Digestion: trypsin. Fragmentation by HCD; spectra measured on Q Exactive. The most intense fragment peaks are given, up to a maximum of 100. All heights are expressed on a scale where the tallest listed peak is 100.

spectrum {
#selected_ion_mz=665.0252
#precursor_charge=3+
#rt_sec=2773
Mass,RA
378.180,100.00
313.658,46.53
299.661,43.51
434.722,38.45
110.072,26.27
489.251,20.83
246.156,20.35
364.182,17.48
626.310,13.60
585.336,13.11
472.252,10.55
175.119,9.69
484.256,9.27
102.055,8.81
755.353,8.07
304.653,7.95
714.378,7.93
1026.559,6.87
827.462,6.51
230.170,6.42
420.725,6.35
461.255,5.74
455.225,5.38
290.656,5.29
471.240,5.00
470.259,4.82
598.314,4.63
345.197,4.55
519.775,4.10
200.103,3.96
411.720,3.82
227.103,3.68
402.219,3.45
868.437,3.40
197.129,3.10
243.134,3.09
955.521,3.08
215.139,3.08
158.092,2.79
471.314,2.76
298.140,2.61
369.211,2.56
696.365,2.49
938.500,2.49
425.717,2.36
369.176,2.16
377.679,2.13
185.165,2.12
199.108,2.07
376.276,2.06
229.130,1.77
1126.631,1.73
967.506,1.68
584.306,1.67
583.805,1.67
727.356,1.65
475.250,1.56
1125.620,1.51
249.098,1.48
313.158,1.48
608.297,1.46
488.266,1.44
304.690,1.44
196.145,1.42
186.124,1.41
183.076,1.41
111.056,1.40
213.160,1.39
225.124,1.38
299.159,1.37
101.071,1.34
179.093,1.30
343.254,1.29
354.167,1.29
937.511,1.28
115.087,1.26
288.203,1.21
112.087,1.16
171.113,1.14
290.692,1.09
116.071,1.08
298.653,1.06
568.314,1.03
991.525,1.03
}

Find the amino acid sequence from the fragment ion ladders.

The neutral mass is 1992.054 Da for the 3+ precursor at m/z 665.0252.

y ions read from the C-terminal end; the starting point is water plus a proton (19.018):
y1 175.119: +156.101 = R
y2 246.156: +71.037 = A
y4 472.252: +226.096 = a gap (could be E + P, in either order)
y5 585.336: +113.084 = L/I
y6 714.378: +129.042 = E
y7 827.462: +113.084 = L/I
y8 955.521: +128.059 = Q
y9 1026.559: +71.038 = A
y10 1125.620: +99.061 = V
How far from the last y ion to MH+? 867.44 = residues left unassigned

The b ladder begins at 1.007 (a proton) and is read from the N-terminus:
b1 345.197: +344.190 = D with the terminal +229.16
b2 402.219: +57.022 = G
b3 489.251: +87.032 = S
b4 626.310: +137.059 = H
b5 755.353: +129.043 = E
b6 868.437: +113.084 = L/I
b7 967.506: +99.069 = V

Reading, N- to C-terminus: (tmt)-DGSHELVAQLEL[226.096]AR (unresolved stretches are given as masses). Read L as L or I.

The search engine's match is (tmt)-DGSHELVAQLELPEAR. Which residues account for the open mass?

226.096: PE, 226.095 by calculation
The whole peptide comes to 1992.048 Da, against 1992.054 measured.

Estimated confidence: 99%
Fragment assignments:
  378.180 b5++
  313.658 b4++
  434.722 b6++
  110.072 H immonium
  489.251 b3
  246.156 y2
  626.310 b4
  585.336 y5
  472.252 y4
  175.119 y1
  484.256 b7++
  102.055 E immonium
  755.353 b5
  304.653 b4-H2O++
  714.378 y6
  1026.559 y9
  827.462 y7
  230.170 tag ion
  461.255 a3
  455.225 y4-NH3
  471.240 b3-H2O
  598.314 a4
  345.197 b1
  519.775 b8++
  200.103 AQ internal
  227.103 PE internal
  402.219 b2
  868.437 b6
  243.134 EL internal
  955.521 y8
  215.139 EL-CO internal
  158.092 y1-NH3
  298.140 PEA internal
  696.365 y6-H2O
  938.500 y8-NH3
  425.717 b6-H2O++
  369.176 b5-H2O++
  185.165 LV-CO internal
  199.108 PE-CO internal
  229.130 y2-NH3
  1126.631 y10 isotope
  967.506 b7
  584.306 b9++ isotope
  583.805 b9++
  727.356 a5
  475.250 b7-H2O++
  1125.620 y10
  608.297 b4-H2O
  213.160 LV internal
  225.124 EL-H2O internal
  101.071 Q immonium
  937.511 y8-H2O
  112.087 R-NH3 immonium
  171.113 VA internal
  568.314 y5-NH3